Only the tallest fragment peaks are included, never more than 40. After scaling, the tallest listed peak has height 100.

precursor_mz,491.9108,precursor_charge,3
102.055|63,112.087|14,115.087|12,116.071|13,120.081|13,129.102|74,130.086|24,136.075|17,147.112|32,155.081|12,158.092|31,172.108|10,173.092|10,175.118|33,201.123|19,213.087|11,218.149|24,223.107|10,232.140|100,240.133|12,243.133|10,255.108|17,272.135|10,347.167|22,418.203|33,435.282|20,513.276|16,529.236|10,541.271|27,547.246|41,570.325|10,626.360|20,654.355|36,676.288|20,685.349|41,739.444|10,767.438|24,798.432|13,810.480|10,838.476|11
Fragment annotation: 175.118 y_1+, 232.140 y_2+, 347.167 y_3+, 418.203 y_4+, 547.246 y_5+, 676.288 y_6+, 570.325 b_5+, 685.349 b_6+, 798.432 b_7+, 158.092 y_1-NH3+, 529.236 y_5-H2O+, 240.133 b_2-NH3+, 120.081 b_2-H2O++, 243.133 internal-EI, 102.055 E immonium, 112.087 R-NH3 immonium
Rank 1: KQAEIDLEEAN(deam)GR
Confidence: firm
Modifications: deamidation on N11
Elemental formula: C60H100N18O25
Monoisotopic mass: 1472.7107 Da
Precursor mass error: -0.1 ppm
Explained intensity: 50%
Bond coverage: 8 of 12
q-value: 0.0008

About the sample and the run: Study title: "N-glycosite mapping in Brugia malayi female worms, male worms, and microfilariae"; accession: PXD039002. The biological material was derived from Brugia malayi. Recorded for this sample: material: whole worms; time: adult male; treatment: PNGase F deglycosylation in 18O water; extract: total tryptic peptides (no enrichment). Cleaved with trypsin. Run on Q Exactive.